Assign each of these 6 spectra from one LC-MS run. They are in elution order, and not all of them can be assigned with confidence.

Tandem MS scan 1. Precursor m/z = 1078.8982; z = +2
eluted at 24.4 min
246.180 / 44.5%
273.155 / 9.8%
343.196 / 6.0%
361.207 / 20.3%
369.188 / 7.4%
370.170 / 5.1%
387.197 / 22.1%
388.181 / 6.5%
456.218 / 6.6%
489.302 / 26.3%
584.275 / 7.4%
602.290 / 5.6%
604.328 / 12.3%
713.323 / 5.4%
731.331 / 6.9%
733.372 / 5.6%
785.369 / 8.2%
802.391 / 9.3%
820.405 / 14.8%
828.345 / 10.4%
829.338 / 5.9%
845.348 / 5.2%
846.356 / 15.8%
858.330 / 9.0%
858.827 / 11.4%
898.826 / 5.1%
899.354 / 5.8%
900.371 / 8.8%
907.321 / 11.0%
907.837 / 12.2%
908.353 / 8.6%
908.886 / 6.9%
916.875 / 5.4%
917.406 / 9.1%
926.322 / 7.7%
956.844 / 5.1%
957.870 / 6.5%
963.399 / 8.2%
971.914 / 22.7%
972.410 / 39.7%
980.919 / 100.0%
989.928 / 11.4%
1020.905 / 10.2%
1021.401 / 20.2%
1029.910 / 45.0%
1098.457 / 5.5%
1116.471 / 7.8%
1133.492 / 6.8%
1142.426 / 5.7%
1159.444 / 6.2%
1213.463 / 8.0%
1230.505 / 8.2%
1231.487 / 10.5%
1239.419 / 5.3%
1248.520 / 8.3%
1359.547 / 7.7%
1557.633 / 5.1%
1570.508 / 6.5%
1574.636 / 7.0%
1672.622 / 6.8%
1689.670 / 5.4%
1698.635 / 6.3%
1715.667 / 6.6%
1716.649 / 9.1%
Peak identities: 246.18: y2, 361.21: y3, 489.30: y4, 604.33: y5, 733.37: y6, 900.37: y7, 273.16: b3, 387.20: b4, 602.29: b6, 731.33: b7, 846.36: b8, 343.20: y3-H2O, 802.39: y7-H3PO4, 1213.46: y10-H3PO4, 1672.62: y14-H3PO4, 369.19: b4-H2O, 370.17: b4-NH3, 456.22: b5-H2O, 584.28: b6-H2O, 713.32: b7-H2O, 828.35: b8-H2O, 829.34: b8-NH3, 1159.44: b11-H3PO4, 1239.42: b11-H2O, 1570.51: b14-H3PO4, 907.32: b16-H3PO4++, 1029.91: precursor-H3PO4++
Matches: {"SGKNSQEDS[Phospho]EDS[Phospho]EDKDVK": "45%", "SGKNS[Phospho]QEDSEDS[Phospho]EDKDVK": "40%", "SGKNS[Phospho]QEDS[Phospho]EDSEDKDVK": "10%"}
Positional isomers that this scan does not fully resolve.

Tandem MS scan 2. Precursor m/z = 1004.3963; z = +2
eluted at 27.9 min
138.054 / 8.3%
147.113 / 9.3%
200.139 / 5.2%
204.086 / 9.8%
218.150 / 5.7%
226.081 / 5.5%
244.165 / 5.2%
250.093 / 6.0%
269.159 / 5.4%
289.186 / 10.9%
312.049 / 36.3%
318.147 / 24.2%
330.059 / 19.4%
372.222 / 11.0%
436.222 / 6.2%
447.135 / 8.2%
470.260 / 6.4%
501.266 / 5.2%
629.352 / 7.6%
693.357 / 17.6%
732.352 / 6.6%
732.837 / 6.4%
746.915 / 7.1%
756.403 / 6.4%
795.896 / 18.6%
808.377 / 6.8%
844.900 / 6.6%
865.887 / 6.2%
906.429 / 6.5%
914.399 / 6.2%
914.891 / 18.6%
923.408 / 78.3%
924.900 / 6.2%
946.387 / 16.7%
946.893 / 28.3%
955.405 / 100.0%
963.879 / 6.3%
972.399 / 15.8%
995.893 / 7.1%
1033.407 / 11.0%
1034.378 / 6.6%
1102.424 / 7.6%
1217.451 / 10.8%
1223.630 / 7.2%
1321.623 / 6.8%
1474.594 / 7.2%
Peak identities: 147.11: y1, 218.15: y2, 289.19: y3, 436.22: y4, 693.36: y6, 808.38: y7, 447.14: b4, 1033.41: b9, 200.14: y2-H2O, 372.22: y4-CH4SO, 501.27: y5-CH4SO, 1102.42: b10-H3PO4, 1217.45: b11-H3PO4, 1474.59: b13-H3PO4, 955.41: precursor-H3PO4++, 972.40: precursor-CH4SO++, 995.89: precursor-NH3++
Matches: {"DSEDVSERDS[Phospho]DKEM[Oxidation]AAK": "90%", "DSEDVS[Phospho]ERDSDKEM[Oxidation]AAK": "10%"}
Positional isomers that this scan does not fully resolve.

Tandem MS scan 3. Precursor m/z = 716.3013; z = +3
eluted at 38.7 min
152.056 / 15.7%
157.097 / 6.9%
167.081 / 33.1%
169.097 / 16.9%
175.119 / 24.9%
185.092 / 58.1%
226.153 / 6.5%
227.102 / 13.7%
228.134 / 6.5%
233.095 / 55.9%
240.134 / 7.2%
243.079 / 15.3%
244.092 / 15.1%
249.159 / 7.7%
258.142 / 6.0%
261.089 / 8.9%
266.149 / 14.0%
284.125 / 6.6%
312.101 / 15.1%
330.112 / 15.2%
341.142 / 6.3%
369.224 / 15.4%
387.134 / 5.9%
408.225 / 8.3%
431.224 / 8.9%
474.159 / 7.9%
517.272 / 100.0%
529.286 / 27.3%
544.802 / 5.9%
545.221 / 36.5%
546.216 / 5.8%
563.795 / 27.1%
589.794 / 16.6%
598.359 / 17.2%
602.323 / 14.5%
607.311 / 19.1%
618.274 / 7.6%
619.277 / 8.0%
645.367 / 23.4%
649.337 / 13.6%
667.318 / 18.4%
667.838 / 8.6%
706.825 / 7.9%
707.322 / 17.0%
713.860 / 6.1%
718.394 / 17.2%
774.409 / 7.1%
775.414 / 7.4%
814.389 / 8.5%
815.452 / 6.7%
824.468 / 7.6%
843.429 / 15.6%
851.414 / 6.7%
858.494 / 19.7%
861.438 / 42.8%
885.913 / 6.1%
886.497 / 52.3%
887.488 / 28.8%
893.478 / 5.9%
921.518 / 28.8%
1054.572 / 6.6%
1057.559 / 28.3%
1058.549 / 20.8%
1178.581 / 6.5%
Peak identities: 175.12: y1, 517.27: y5, 645.37: y6, 774.41: y7, 861.44: y8, 431.22: y8++, 1057.56: y10, 529.29: y10++, 706.83: y13++, 261.09: b2, 843.43: y8-H2O, 563.80: y11-H3PO4++, 607.31: y12-H3PO4++, 243.08: b2-H2O, 330.11: b3-H2O, 387.13: b4-H2O, 233.10: a2, 157.10: int(PS-CO), 167.08: int(PS-H2O), 185.09: int(PS), 226.15: int(KP), 240.13: int(EK-H2O), 244.09: int(NE), 258.14: int(EK)
Matches: {"EMSGSNETSS[Phospho]PVSEKPSASR": "95%"}

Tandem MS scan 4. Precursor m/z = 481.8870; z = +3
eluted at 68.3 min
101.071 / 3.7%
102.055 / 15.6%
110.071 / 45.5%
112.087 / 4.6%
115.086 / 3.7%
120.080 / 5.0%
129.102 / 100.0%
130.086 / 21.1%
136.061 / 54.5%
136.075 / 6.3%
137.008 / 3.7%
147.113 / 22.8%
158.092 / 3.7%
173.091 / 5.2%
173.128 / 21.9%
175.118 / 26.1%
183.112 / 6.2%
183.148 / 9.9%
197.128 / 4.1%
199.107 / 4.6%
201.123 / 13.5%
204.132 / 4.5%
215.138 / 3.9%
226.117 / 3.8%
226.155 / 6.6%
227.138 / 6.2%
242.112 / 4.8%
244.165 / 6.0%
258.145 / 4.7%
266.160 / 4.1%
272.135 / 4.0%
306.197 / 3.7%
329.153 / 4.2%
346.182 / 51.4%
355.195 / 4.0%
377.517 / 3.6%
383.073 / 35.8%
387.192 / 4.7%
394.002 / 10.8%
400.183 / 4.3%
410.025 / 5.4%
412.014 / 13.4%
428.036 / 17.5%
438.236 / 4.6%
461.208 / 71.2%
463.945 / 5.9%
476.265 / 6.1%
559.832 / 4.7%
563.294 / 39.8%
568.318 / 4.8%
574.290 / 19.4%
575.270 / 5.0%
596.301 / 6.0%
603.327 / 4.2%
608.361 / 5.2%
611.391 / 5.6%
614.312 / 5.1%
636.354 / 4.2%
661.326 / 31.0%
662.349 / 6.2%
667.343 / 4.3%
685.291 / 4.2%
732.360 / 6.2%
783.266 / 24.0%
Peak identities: 175.12: y1, 346.18: y3, 461.21: y4, 574.29: y5, 661.33: y6, 732.36: y7, 173.09: b2, 158.09: y1-NH3, 272.14: y2-NH3, 329.15: y3-NH3, 242.11: b3-H3PO4, 355.20: b4-H3PO4, 614.31: b7-H3PO4, 400.18: int(IDGN), 112.09: immonium R-NH3
Matches: {"TAS[Phospho]LTSAASIDGNR": "45%", "TASLTS[Phospho]AASIDGNR": "30%", "TASLT[Phospho]SAASIDGNR": "20%"}
Positional isomers that this scan does not fully resolve.

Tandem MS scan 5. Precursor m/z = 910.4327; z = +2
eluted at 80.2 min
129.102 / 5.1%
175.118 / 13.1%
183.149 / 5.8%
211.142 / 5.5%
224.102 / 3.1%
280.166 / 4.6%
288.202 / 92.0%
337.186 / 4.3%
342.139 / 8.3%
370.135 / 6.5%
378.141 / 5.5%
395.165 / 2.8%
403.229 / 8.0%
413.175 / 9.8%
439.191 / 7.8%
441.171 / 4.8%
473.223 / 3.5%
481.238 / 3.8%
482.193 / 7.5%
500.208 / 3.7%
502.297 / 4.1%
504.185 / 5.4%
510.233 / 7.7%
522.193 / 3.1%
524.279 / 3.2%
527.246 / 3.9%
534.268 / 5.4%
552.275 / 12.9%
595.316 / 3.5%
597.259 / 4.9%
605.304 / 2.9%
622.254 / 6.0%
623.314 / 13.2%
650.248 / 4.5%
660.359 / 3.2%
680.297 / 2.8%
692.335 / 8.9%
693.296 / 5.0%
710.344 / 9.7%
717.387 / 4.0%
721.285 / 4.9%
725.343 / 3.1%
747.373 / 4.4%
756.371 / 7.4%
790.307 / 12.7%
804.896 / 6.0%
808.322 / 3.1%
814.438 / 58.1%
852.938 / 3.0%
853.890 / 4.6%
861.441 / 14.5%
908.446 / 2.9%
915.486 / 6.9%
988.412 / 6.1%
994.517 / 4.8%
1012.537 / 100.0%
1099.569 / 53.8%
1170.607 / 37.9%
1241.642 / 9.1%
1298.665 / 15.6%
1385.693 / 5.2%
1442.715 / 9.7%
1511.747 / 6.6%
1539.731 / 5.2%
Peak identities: 175.12: y1, 288.20: y2, 403.23: y3, 502.30: y4, 660.36: y6, 717.39: y7, 814.44: y8, 915.49: y9, 1012.54: y10, 1099.57: y11, 1170.61: y12, 1241.64: y13, 1298.67: y14, 1385.69: y15, 1442.72: y16, 853.89: y18++, 211.14: b2, 378.14: b3, 522.19: b5, 650.25: b7, 721.29: b8, 808.32: b9, 1511.75: y17-H3PO4, 756.37: y17-H3PO4++, 804.90: y18-H3PO4++, 280.17: b3-H3PO4, 337.19: b4-H3PO4, 504.19: b5-H2O, 481.24: b6-H3PO4, 552.28: b7-H3PO4, 623.31: b8-H3PO4, 710.34: b9-H3PO4, 790.31: b9-H2O, 908.45: b11-H3PO4, 988.41: b11-H2O, 183.15: a2, 622.25: a7, 693.30: a8, 861.44: precursor-H3PO4++, 527.25: int(PGSAVD)
Matches: {"LPS[Phospho]GSGAASPTPGSAVDIR": "99%"}

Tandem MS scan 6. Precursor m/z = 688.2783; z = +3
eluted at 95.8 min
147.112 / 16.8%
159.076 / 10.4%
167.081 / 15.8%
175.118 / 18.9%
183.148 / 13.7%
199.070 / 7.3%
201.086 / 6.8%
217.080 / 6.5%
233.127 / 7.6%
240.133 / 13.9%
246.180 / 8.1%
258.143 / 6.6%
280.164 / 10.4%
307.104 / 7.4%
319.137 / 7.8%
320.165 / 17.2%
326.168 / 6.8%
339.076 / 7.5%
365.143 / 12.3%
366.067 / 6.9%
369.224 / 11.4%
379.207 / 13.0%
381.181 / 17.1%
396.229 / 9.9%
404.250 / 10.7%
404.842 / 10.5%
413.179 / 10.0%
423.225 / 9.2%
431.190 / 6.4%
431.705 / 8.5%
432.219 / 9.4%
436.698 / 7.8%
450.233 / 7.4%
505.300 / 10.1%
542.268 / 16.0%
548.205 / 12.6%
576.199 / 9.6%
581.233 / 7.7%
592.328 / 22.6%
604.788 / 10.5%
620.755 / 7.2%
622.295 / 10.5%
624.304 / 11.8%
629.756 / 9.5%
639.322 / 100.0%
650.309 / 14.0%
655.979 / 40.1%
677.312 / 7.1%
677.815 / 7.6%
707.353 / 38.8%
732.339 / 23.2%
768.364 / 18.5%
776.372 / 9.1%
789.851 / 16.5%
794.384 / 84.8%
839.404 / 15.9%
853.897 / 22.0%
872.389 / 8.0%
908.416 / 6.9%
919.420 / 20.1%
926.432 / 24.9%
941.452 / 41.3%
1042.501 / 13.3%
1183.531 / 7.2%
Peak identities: 147.11: y1, 246.18: y2, 404.25: y4, 505.30: y5, 592.33: y6, 707.35: y7, 794.38: y8, 941.45: y9, 1042.50: y10, 217.08: b2, 776.37: y8-H2O, 604.79: y12-H3PO4++, 199.07: b2-H2O, 366.07: b3-H2O, 576.20: b5-H2O, 240.13: int(SAV-H2O), 258.14: int(SAV)
Matches: {"ESS[Phospho]PLYS[Phospho]PTFSDSTSAVK": "90%"}

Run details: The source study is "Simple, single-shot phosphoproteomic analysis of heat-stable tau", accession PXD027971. Species listed for the study: Macaca mulatta and Rattus norvegicus. Conditions of this sample: material: dorsolateral prefrontal cortex; time: 7 years of age; age group: young; extract: heat-stable fraction, TiO2 phosphopeptide enrichment. Enzymatic digestion was performed using trypsin. Acquisition was done on Q Exactive.